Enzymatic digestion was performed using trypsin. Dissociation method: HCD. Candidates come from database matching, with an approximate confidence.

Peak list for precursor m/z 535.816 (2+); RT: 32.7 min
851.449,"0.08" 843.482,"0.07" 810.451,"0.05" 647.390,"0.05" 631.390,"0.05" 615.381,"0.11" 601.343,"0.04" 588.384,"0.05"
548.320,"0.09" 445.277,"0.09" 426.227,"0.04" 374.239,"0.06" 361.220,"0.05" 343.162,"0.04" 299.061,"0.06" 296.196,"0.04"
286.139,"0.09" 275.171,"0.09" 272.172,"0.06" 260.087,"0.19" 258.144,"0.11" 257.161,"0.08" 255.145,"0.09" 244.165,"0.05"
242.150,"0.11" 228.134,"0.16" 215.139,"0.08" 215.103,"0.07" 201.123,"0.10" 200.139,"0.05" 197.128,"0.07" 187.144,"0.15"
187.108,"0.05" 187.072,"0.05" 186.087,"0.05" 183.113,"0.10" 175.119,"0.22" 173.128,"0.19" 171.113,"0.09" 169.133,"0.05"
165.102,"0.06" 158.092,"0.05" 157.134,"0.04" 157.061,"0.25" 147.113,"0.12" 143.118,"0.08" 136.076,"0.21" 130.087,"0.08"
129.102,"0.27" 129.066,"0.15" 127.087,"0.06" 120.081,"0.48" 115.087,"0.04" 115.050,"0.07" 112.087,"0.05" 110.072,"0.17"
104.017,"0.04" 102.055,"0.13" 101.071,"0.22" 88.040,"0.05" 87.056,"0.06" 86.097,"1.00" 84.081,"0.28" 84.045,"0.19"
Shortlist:
* GAVDLGIAVQK, 0.99
Modified residues: none | Formula: C47H83N13O15 | Share of listed intensity explained: 45% | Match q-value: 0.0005 | Neutral mass: 1069.617 Da | Order not shown by the fragments: G1-A2, G6-I7
Matched peaks: 147.11 y1 | 275.17 y2 | 374.24 y3 | 445.28 y4 | 615.38 y6 | 129.07 b2 | 228.13 b3 | 343.16 b4 | 129.10 y1-18 | 130.09 y1-17 | 257.16 y2-18 | 258.14 y2-17 | 101.07 a2 | 200.14 a3 | 242.15 int(GIA) | 286.14 int(AVD) | 84.05 immonium Q-17 | 84.08 immonium K-17 | 86.10 immonium L/I | 88.04 immonium D